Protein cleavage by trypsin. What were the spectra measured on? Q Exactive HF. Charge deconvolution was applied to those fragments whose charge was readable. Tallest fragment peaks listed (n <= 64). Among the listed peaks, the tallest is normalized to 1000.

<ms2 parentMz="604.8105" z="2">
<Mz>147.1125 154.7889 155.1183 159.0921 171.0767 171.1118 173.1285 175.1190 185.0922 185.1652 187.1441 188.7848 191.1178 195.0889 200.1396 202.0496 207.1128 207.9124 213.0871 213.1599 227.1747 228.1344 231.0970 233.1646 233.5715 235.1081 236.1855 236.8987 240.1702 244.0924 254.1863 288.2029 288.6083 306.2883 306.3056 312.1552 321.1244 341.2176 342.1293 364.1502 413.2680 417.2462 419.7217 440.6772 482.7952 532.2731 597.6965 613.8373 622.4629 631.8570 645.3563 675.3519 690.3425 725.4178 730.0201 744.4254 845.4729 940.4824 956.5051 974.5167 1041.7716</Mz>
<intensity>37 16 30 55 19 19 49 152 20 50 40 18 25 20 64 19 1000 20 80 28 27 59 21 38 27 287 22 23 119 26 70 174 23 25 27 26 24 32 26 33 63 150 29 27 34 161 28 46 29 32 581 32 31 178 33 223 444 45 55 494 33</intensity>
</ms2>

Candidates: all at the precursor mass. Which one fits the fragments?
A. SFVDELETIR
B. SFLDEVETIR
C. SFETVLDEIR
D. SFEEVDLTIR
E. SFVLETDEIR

Best fit: C
Looking at matched b and y ions, we get 4 for A, 4 for B, 10 for C, 6 for D and 6 for E.

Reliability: high, 99%
Marked peaks:
y1+	175.1190
VL-CO internal	185.1652
a2+	207.1128
ET-H2O internal	213.0871
VL internal	213.1599
ET internal	231.0970
b2+	235.1081
y2+	288.2029
b3+	364.1502
y3+	417.2462
y4+	532.2731
y5+	645.3563
y6+	744.4254
y7+	845.4729
y8-H2O+	956.5051
y8+	974.5167